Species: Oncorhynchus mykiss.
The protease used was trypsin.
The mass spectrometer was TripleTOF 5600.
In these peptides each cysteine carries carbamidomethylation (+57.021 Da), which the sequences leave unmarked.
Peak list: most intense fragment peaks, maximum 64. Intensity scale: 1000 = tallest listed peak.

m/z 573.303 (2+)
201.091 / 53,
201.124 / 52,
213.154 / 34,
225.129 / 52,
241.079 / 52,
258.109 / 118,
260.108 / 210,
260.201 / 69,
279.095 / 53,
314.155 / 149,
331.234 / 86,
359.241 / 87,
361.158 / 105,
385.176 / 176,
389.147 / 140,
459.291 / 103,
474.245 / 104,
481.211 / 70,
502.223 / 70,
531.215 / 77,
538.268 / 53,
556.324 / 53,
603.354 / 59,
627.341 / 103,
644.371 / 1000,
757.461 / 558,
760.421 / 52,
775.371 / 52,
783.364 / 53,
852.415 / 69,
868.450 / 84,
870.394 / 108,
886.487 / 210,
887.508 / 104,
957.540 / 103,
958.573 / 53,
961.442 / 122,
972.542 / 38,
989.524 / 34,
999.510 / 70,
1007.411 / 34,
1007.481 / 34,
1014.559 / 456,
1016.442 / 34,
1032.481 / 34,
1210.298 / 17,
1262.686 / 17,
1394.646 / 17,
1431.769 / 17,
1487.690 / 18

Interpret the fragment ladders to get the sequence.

The precursor at m/z 573.303, charge 2+, has a neutral mass of 1144.591 Da.

The y series goes from the C-terminus, and its starting value is water plus a proton (19.018):
y2 260.201: +241.183 = a gap that could be K + L/I
y3 331.234: +71.033 = A
y4 459.291: +128.057 = Q
y6 644.371: +185.080 = a gap that could be A + N, or G + Q
y7 757.461: +113.090 = L/I
y8 886.487: +129.026 = E
y9 957.540: +71.053 = A
y10 1014.559: +57.019 = G
The last y ion falls 131.04 short of MH+, which corresponds to M

The b ions, taken from the N-terminus, build up from a proton (1.007):
b? 260.108: +259.101 = a gap that could be C(+57.02) + V, or M + Q
b? 389.147: +129.039 = E
b? 999.510: +610.363 = residues left unassigned
Delta mass, final b ion to full peptide (MH+ minus water): 128.08 = K

From b 999.510, y 260.201 and the neutral mass: 113.11 = L/I

The steps fix MGAEL<185.080>QALK, where a mass stands for residues that they leave open. Read L as L or I.

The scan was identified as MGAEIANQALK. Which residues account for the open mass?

185.080: AN, 185.080 by calculation
Calculated mass 1144.591 Da; observed 1144.591 Da.

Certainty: 99%
Marked peaks: 258.109 = GAE internal, 260.108 = b3, 260.201 = y2, 331.234 = y3, 389.147 = b4, 459.291 = y4, 627.341 = y6-NH3, 644.371 = y6, 757.461 = y7, 886.487 = y8, 957.540 = y9, 999.510 = b10, 1014.559 = y10